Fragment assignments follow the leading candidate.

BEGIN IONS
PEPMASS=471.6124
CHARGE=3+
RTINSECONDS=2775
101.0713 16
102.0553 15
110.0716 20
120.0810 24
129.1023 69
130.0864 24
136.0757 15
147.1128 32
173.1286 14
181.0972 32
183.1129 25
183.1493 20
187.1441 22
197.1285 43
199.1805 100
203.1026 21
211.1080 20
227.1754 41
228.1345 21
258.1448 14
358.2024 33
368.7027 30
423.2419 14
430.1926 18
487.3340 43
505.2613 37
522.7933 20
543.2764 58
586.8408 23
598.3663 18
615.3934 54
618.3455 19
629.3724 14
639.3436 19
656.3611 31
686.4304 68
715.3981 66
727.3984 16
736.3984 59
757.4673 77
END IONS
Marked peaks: y1 +K at 147.11, y4 +ARL at 487.33, y5 +Q at 615.39, y6 +A at 686.43, y7 +A at 757.47, b2 +KE at 258.14, b4 +GD at 430.19, b5 +L at 543.28, b6 +L at 656.36, b7 +A at 727.40, y1-H2O at 129.10, y1-NH3 at 130.09, y5-NH3 at 598.37, imm(Q) at 101.07, imm(E) at 102.06
First choice: KEGDLLAAQARLK (confidence 99%)
Chemical formula: C61H109N19O19
Calculated mass: 1411.8147 Da
Precursor mass error: +0.5 ppm
Bonds covered: 8 of 12
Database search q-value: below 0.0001
Protein: Prelamin-A/C (Lmna, P48678)
Position in protein: 123-135
Taxon: Mus musculus
Measured neutral mass: 1411.815 Da
Residues whose order the peaks leave open: K1-E2, G3-D4, A10-L12

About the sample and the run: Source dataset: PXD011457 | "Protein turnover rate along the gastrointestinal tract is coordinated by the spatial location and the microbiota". In terms of species, the sample is from Mus musculus. Recorded for this sample: fraction: SAX fraction pH 11. enzyme=trypsin. Ion dissociation was performed by HCD.